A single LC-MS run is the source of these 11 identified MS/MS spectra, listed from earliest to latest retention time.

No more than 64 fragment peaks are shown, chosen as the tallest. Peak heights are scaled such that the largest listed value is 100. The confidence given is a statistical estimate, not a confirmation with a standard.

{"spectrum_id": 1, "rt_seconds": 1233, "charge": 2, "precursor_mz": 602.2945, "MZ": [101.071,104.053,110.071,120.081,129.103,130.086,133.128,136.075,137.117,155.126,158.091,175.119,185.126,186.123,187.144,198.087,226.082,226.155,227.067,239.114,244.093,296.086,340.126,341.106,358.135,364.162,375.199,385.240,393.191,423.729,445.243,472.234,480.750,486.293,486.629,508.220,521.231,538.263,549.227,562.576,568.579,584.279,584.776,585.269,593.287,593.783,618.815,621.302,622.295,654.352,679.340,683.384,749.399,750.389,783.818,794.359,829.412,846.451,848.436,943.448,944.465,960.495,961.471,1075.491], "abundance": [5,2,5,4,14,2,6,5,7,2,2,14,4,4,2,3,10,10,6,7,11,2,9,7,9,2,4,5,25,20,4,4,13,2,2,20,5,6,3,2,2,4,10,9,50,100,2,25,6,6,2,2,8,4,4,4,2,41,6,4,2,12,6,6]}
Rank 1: QDNPKLDSMR (very strong)
Chemical formula: C48H82N16O18S; Explained intensity: 72%
Labelled peaks: precursor-NH3^2 593.783 | precursor-H2O^2 593.287 | y7 846.451 | y3 393.191 | y5 621.302 | y4 508.220 | y7^2 423.729 | y1 175.119 | y8^2 480.750 | y8 960.495 | b2 244.093 | internal PK 226.155 | b2-H2O 226.082 | b3-H2O 340.126 | b3 358.135 | y6 749.399 | b3-NH3 341.106 | y9^2 538.263 | b2-NH3 227.067 | a1 101.071 | y6^2 375.199 | y8-NH3^2 472.234 | b7-NH3 794.359 | imm M 104.053 | b6-NH3 679.340 | y1-NH3 158.091

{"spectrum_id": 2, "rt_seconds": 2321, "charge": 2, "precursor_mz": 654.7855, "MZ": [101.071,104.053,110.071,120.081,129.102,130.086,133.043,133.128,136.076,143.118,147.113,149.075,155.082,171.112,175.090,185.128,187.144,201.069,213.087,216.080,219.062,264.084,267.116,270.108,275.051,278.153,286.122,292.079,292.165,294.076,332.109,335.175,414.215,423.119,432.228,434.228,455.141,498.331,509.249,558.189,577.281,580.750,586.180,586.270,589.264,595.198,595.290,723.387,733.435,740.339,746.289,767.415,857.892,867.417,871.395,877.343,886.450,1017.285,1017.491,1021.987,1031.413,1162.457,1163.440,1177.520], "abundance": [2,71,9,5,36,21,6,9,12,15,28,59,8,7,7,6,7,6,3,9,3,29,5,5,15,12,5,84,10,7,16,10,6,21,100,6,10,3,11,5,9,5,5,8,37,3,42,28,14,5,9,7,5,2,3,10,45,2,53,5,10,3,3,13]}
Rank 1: MC(+57.02)MYKYPGMK (very strong)
Chemical formula: C57H89N13O14S4; Explained intensity: 73%
Labelled peaks: y4 432.228 | b2 292.079 | imm M 104.053 | y8 1017.491 | y7 886.450 | y5 595.290 | y9^2 589.264 | y1-H2O 129.102 | a2 264.084 | y1 147.113 | y6 723.387 | y1-NH3 130.086 | b3 423.119 | y9 1177.520 | imm Y 136.076 | y2 278.153 | y8^2 509.249 | b8 1031.413 | b6 877.343 | y3 335.175 | internal YK 292.165 | internal C(+57.02)MY 455.141 | internal MYKY 586.270 | internal PG 155.082 | y4-H2O 414.215 | imm C(cam) 133.043 | internal PGM 286.122 | b4 586.180 | a4 558.189 | y9-NH3^2 580.750 | b9 1162.457

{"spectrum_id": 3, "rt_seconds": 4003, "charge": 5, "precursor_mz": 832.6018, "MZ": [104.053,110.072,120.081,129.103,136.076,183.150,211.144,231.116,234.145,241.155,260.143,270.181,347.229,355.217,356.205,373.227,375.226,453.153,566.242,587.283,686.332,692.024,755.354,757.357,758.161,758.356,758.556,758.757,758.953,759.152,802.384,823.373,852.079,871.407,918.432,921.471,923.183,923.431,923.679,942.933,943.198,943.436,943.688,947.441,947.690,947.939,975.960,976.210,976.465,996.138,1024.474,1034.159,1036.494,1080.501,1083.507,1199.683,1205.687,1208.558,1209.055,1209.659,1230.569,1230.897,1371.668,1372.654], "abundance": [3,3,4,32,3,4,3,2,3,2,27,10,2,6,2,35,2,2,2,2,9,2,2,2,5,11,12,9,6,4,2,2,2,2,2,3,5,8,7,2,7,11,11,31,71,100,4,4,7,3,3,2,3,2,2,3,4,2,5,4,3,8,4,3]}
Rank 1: MKIPPSEMFLSETDKYSKFDENGLPTHDMEGKELSK (strong)
Chemical formula: C182H284N44O61S3; Explained intensity: 36%
Labelled peaks: b3 373.227 | y1-H2O 129.103 | b2 260.143 | y33^5 M+2 758.556 | y33^5 M+1 758.356 | y12^2 686.332 | y33^5 M+3 758.757 | y32^3 M+1 1230.897 | b3-H2O 355.217 | y33^5 758.161 | imm F 120.081 | y12 1371.668 | y9 1036.494 | imm H 110.072 | imm M 104.053 | b26^3 996.138 | b12-H2O 1372.654 | y8 921.471 | imm Y 136.076 | y32^3 1230.569 | y2 234.145 | y10^2 587.283 | y3 347.229 | b3-NH3 356.205

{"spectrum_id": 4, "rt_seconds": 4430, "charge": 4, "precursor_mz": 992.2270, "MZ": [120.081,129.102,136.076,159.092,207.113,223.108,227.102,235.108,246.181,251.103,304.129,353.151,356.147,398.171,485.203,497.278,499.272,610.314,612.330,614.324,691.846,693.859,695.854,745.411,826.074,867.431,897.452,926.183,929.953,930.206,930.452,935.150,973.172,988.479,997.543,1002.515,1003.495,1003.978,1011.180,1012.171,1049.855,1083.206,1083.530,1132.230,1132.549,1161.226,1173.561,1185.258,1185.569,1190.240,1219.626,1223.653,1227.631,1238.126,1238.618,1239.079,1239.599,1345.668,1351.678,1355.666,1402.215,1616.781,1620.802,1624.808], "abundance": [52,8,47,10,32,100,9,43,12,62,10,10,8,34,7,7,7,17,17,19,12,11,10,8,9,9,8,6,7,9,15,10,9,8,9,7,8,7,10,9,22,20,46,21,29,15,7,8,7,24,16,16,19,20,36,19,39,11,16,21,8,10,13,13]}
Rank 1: SYFSSFTDDIISQPMLKGEKSDEDKDKEGEALEVK (strong)
Chemical formula: C172H269N41O64S; Explained intensity: 55%
Labelled peaks: a2 223.108 | b2 251.103 | imm F 120.081 | imm Y 136.076 | internal FS 235.108 | y22^2 M+1 1238.618 | b3 398.171 | internal FS-CO 207.113 | y32^3 1190.240 | y30^3 1132.230 | y29^3 1083.206 | y22^2 1238.126 | y11-H2O^2 614.324 | b22^2 1239.079 | y31^3 1161.226 | y2 246.181 | y24^2 1345.668 | y27^3 1011.180 | y25^3 935.150 | y1-H2O 129.102 | y25^2 1402.215 | y24^3 897.452 | y7 745.411 | y18^2 1003.495 | b4 485.203

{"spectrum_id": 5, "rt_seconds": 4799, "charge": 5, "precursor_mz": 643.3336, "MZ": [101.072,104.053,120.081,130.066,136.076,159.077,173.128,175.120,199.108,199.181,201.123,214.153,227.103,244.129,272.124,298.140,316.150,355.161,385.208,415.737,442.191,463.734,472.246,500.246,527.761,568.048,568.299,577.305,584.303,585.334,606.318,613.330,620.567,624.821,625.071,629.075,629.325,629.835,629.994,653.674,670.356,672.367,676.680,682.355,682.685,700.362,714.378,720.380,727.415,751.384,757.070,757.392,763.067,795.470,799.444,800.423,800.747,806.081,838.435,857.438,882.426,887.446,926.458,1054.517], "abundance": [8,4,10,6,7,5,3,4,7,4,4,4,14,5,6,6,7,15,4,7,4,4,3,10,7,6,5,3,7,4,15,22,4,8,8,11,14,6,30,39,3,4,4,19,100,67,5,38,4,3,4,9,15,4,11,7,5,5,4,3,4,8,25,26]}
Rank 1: DRVEISPEQLSAASTEAERLAELTGRPMR (strong)
Chemical formula: C133H226N42O48S; Explained intensity: 72%
Labelled peaks: y19^3 682.685 | b6 700.362 | y18^3 653.674 | y20^3 720.380 | y17^3 629.994 | b9 1054.517 | b8 926.458 | b5 613.330 | b6-H2O 682.355 | internal PEQ 355.161 | y21^3 763.067 | y16^3 606.318 | internal PE 227.103 | b4 500.246 | imm Q 101.072 | b10^2 584.303 | y7^2 415.737 | b9^2 527.761 | internal PE-CO 199.108 | internal SA 159.077 | y22^3 806.081 | internal SPEQ 442.191 | y1 175.120 | a6 672.367 | b8^2 463.734 | a5 585.334 | internal IS 201.123 | y23^3 838.435 | imm M 104.053 | internal IS-CO 173.128 | y15^3 577.305

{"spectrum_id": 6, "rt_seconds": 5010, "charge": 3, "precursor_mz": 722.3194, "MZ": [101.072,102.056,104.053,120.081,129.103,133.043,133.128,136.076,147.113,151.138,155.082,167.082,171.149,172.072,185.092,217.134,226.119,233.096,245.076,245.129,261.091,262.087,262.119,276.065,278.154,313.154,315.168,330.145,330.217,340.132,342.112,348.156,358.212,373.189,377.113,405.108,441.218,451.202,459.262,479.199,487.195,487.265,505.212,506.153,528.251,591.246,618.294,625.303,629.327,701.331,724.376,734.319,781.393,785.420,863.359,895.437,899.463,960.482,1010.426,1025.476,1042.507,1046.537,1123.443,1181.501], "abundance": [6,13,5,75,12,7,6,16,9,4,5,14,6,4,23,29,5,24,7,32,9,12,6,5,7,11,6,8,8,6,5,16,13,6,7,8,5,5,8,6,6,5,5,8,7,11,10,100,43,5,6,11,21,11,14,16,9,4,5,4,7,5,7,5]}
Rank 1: EMPFITC(+57.02)DEFNGVPSYMK (very strong)
Chemical formula: C96H141N21O30S3; Explained intensity: 77%
Labelled peaks: y5 625.303 | imm F 120.081 | internal PF 245.129 | internal PF-CO 217.134 | a2 233.096 | internal PS 185.092 | y7 781.393 | y8 895.437 | imm Y 136.076 | internal PSY 348.156 | internal PS-H2O 167.082 | internal PFI 358.212 | a1 102.056 | y1-H2O 129.103 | internal TC(+57.02) 262.087 | internal PFITC(+57.02)D 734.319 | y5^2 313.154 | b5 618.294 | b2 261.091 | y1 147.113 | internal PFIT 459.262 | a3 330.145 | internal TC(+57.02)DE 506.153 | internal C(+57.02)DE 405.108 | imm C(cam) 133.043 | y2 278.154 | b9 1123.443 | y9 1042.507 | y4 528.251 | internal DE 245.076 | internal TC(+57.02)D 377.113 | internal PSYM 479.199 | b3-H2O 340.132 | y6 724.376 | internal FN 262.119 | b6-H2O 701.331 | b4 505.212 | internal C(+57.02)D 276.065 | imm M 104.053 | y3 441.218 | internal NG 172.072 | y9-NH3 1025.476

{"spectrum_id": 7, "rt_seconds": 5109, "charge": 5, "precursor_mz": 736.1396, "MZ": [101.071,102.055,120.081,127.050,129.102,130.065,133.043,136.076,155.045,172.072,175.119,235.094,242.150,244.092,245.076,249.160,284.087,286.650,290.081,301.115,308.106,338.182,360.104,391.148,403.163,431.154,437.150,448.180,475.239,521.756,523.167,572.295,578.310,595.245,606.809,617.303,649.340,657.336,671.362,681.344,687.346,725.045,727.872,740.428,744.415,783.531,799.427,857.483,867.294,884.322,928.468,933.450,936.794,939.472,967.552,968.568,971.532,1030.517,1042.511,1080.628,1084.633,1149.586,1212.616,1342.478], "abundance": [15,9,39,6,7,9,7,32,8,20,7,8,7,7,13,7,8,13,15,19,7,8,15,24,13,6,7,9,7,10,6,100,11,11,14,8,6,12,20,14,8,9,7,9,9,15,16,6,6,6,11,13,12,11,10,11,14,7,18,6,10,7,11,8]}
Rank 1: GNEFFC(+57.02)EVDEDYIQDKFNLTGLNEQVPHYR (very strong)
Chemical formula: C163H234N42O54S; Explained intensity: 67%
Labelled peaks: y4 572.295 | imm F 120.081 | imm Y 136.076 | y5 671.362 | b2 172.072 | b3 301.115 | y8 1042.511 | y6 799.427 | imm Q 101.071 | internal C(+57.02)E 290.081 | internal DED 360.104 | y10^2 606.809 | y4^2 286.650 | internal DE 245.076 | y11^2 657.336 | y7 928.468 | y9^2 578.310 | b5 595.245 | y10 1212.616 | y8^2 521.756 | imm E 102.055 | b4 448.180 | b11 1342.478 | b3-NH3 284.087 | y2 338.182 | b2-NH3 155.045 | y1 175.119 | imm C(cam) 133.043 | internal IQ 242.150 | internal FC(+57.02) 308.106 | internal FC(+57.02)E 437.150 | internal NE 244.092 | y3 475.239 | b7-NH3 867.294 | b7 884.322 | internal DEDY 523.167 | b4-NH3 431.154

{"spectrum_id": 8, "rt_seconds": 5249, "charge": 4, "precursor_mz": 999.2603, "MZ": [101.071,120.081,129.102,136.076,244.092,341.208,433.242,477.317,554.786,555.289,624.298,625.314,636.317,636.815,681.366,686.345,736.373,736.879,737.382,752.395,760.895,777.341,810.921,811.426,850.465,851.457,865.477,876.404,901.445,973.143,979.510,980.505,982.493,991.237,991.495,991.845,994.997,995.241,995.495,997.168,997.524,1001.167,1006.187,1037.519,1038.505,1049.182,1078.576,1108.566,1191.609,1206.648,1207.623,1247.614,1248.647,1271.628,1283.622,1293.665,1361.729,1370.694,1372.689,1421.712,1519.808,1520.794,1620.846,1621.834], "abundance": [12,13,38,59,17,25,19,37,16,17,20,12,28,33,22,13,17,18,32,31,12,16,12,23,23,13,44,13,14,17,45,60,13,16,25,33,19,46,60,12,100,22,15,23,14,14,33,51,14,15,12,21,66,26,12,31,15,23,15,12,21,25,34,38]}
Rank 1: KQEEFDVANNGSSQANKLIKEELQSQVELLNSFEK (strong)
Chemical formula: C172H277N47O62; Explained intensity: 27%
Labelled peaks: precursor-NH3^4 M+2 995.495 | precursor-NH3^4 M+1 995.241 | y8 979.510 | y1-H2O 129.102 | y9 1078.576 | y6 737.382 | y11 1293.665 | y7 850.465 | b19^2 1037.519 | y5 624.298 | precursor-NH3^4 994.997 | b6 777.341 | y10 1206.648 | b7 876.404 | b2-H2O^2 120.081 | y12 1421.712 | imm Q 101.071

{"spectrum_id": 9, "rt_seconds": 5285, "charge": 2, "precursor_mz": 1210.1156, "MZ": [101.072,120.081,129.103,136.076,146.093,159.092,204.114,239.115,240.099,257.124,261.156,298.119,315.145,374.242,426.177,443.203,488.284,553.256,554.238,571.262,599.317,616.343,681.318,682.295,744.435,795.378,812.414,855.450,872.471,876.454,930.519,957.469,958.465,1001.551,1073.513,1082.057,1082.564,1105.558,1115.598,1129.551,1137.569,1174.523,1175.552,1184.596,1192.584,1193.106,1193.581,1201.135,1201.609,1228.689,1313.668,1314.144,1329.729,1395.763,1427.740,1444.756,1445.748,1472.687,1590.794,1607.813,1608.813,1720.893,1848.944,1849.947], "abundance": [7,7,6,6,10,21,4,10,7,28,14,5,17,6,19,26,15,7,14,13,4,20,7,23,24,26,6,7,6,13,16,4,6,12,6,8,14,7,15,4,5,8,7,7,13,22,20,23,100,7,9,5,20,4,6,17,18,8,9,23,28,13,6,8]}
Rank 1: QQWQQLYDTLNAWKQNLNK (very strong)
Chemical formula: C109H163N31O32; Explained intensity: 78%
Labelled peaks: precursor-NH3^2 1201.609 | y13 M+1 1608.813 | b2 257.124 | b3 443.203 | b6-NH3 795.378 | y6 744.435 | y13 1607.813 | b5-NH3 682.295 | imm W 159.092 | y5 616.343 | y11 1329.729 | b3-NH3 426.177 | y12 M+1 1445.748 | internal QW 315.145 | y12 1444.756 | y7 930.519 | y4 488.284 | y9 1115.598 | b4-NH3 554.238 | y2 261.156 | y17^2 M+1 1082.564 | b4 571.262 | y14 1720.893 | y8 1001.551 | b2-H2O 239.115 | y13-NH3 1590.794 | b12-NH3 1472.687 | y15 M+1 1849.947 | y17^2 1082.057 | b9-NH3 1174.523 | y10 1228.689 | b4-H2O 553.256 | b2-NH3 240.099 | b5-H2O 681.318 | a1 101.072 | y15 1848.944 | y3 374.242 | y1-H2O 129.103 | b6 812.414 | y12-NH3 1427.740 | imm Y 136.076 | y18-NH3^2 1137.569 | b7-H2O 957.469 | y5-NH3 599.317

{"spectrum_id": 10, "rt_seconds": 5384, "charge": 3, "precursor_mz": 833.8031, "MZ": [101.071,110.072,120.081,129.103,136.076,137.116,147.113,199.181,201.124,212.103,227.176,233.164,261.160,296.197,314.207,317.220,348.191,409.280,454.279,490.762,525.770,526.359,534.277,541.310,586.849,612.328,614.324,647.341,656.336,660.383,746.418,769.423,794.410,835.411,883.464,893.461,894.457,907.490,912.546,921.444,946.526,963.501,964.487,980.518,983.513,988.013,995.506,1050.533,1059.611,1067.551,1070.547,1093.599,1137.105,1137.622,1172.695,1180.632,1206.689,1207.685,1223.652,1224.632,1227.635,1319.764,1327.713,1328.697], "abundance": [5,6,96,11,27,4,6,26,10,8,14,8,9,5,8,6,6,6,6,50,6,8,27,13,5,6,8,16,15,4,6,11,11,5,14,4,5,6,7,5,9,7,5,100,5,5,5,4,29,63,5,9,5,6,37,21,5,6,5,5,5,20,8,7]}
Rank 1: LLSLVKEEFLFLSPNLDSHGLK (very strong)
Chemical formula: C117H187N27O33; Explained intensity: 80%
Labelled peaks: y9 980.518 | imm F 120.081 | y10 1067.551 | y9^2 490.762 | b10 1172.695 | b9 1059.611 | y10^2 534.277 | a2 199.181 | y11 1180.632 | b11 1319.764 | y6 656.336 | y8 883.464 | b2 227.176 | y5 541.310 | y1-H2O 129.103 | y7 769.423 | internal LS 201.124 | y19^2 1093.599 | internal FL 261.160 | b3 314.207 | y12 1327.713 | internal FL-CO 233.164 | b5 526.359 | internal PN 212.103 | b8 912.546 | y9-NH3 963.501 | imm H 110.072 | y3 317.220 | internal FLS 348.191 | b4-H2O 409.280 | y4 454.279 | y10-NH3^2 525.770 | y1 147.113 | b10^2 586.849 | b3-H2O 296.197 | y20^2 1137.105 | y10-NH3 1050.533 | b11^2 660.383

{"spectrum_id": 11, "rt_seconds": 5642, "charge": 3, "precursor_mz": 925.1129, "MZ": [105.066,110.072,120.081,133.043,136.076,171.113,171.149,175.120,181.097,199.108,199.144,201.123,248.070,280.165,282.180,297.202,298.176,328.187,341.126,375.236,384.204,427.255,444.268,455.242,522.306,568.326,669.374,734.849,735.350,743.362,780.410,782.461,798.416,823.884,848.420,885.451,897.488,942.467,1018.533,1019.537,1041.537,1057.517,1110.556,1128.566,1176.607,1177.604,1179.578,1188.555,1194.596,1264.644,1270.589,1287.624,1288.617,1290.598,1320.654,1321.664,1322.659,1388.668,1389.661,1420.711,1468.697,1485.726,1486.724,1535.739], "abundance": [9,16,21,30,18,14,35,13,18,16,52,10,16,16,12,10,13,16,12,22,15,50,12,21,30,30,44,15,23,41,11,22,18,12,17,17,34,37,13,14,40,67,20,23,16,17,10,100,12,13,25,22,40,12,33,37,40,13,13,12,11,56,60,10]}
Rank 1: VFHAITESGVSC(+57.02)PTVMC(+57.02)DIFFSLR (very strong)
Chemical formula: C123H189N31O36S3; Explained intensity: 68%
Labelled peaks: y9 1188.555 | y8 1057.517 | y12 M+1 1486.724 | y12 1485.726 | b6 669.374 | y12^2 743.362 | b10 1041.537 | b12 1288.617 | b9 942.467 | y7 897.488 | b5 568.326 | imm C(cam) 133.043 | y4 522.306 | b12-H2O 1270.589 | b11 1128.566 | b14-H2O^2 M+1 735.350 | y10 1287.624 | y3 375.236 | y6 782.461 | b4 455.242 | imm F 120.081 | b11-H2O 1110.556 | b7 798.416 | internal PT-H2O 181.097 | b8 885.451 | internal PTV-H2O 280.165 | internal SC(+57.02) 248.070 | imm H 110.072 | internal PT 199.108 | b3 384.204 | b14-H2O^2 734.849 | internal PT-CO 171.113 | y11 M+1 1389.661 | y11 1388.668 | y1 175.120 | internal PTV 298.176 | b7-H2O 780.410 | b14-H2O 1468.697 | internal TV 201.123

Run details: Derived from Homo sapiens. Conditions of this sample: extract: whole proteome; method: triplex SILAC (light/medium/heavy), basic reversed-phase fractionation, Q Exactive; silac mix: light DMSO, medium lenalidomide 1 uM, heavy lenalidomide 10 uM; fraction: 10. Peptides were produced with trypsin as the protease. Tandem mass spectra were obtained by HCD.